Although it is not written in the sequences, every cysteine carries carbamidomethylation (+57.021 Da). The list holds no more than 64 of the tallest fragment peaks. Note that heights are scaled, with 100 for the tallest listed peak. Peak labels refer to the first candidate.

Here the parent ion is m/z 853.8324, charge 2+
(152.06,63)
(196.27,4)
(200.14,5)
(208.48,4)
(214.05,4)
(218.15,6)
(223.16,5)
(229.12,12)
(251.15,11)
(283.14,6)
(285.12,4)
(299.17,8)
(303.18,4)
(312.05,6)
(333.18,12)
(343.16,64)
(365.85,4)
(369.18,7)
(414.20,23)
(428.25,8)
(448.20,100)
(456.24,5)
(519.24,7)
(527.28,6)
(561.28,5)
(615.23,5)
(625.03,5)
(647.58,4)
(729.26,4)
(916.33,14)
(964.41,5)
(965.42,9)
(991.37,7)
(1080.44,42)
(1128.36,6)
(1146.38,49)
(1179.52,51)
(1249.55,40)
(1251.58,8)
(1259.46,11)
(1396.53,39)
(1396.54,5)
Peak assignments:
  285.12 y2 +HE
  916.33 y9
  1146.38 y11 +N(deam)D
  1259.46 y12 +I
  1396.53 y13 +H
  448.20 b3 +YFH
  561.28 b4 +I
  283.14 a2
Interpretation: YFHIN(deam)DGEDAGSDHE, 85%; else none of these, 15%
Calculated mass: 1705.6492 Da
Matched intensity: 33%
Cleavages seen: 5 of 14
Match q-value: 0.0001
From protein: Large ribosomal subunit protein eL22 (rpl-22, P52819)
Residues: 116-130
Organism: Caenorhabditis elegans

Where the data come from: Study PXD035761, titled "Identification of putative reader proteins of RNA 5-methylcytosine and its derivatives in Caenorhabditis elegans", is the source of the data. Origin (species): Caenorhabditis elegans. Sample conditions: material: whole worm lysate, RNA bait pulldown; time: gravid adult; medium: NGM plates with E. coli HB101. Protease used: trypsin. The data come from Q Exactive. Fragment peaks have been charge-reduced to 1+ wherever their charge could be determined.